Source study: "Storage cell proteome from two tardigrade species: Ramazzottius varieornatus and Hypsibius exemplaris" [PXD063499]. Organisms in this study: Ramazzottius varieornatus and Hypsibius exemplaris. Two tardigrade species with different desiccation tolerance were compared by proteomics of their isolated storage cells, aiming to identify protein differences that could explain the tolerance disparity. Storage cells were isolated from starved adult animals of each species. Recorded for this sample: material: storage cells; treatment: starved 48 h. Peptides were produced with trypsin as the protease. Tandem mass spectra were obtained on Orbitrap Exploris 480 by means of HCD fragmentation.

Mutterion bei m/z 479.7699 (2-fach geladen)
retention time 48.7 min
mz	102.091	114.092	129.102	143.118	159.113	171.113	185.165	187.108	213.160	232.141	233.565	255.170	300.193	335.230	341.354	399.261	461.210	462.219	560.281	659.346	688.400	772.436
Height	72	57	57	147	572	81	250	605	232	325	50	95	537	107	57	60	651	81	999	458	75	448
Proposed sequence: SVLVVGGDGR (secure)
Mods: none
Formula: C40H71N13O14
Error: +0.9 ppm
Backbone bonds with an ion: 5 of 9
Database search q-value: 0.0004
Taxon: Hypsibius exemplaris
Order not shown by the fragments: S1-V2, G6-D8, G9-R10
Labelled peaks: {"y2": 232.141, "y5": 461.210, "y6": 560.281, "y7": 659.346, "y8": 772.436, "b2": 187.108, "b3": 300.193, "b4": 399.261, "a2": 159.113, "internal VL-CO": 185.165, "internal VL": 213.160}